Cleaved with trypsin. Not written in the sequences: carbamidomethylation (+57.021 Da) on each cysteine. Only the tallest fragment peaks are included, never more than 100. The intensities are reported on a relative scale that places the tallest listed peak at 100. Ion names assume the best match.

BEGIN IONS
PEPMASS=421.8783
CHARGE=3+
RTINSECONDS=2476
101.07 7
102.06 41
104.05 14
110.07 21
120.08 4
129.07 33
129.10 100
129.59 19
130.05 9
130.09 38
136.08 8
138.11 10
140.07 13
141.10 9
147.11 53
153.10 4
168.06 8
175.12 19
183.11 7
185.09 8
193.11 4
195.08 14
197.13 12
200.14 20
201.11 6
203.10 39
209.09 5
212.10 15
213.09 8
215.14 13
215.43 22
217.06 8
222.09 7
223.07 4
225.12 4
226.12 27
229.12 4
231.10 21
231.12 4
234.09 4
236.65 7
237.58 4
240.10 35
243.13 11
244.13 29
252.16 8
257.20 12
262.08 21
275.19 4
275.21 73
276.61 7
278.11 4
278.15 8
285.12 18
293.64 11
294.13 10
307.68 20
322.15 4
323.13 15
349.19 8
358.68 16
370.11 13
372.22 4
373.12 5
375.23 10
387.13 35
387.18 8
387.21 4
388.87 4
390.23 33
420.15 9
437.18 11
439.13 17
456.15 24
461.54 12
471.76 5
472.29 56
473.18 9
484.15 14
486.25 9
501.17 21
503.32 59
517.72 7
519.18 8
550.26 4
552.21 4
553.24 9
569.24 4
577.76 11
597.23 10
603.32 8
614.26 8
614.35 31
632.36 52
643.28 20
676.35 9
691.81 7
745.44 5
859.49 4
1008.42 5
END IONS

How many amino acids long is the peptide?
The peptide has 10 residues.

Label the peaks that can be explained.
101.07 -> imm(Q), 102.06 -> a1, 104.05 -> imm(M), 129.10 -> y1-18, 129.59 -> y2-17^2+, 130.09 -> y1-17, 138.11 -> y2^2+, 147.11 -> y1, 240.10 -> b2-18, 252.16 -> y4^2+, 257.20 -> y2-18, 275.21 -> y2, 307.68 -> y5-18^2+, 372.22 -> y3-18, 387.13 -> b3-18, 390.23 -> y3, 486.25 -> EIDK internal, 501.17 -> b4-18, 503.32 -> y4, 519.18 -> b4, 550.26 -> b9-18^2+, 614.26 -> b5-18, 614.35 -> y5-18, 632.36 -> y5, 745.44 -> y6, 859.49 -> y7

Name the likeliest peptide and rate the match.
- EQM[Oxidation]NIEIDKK 99%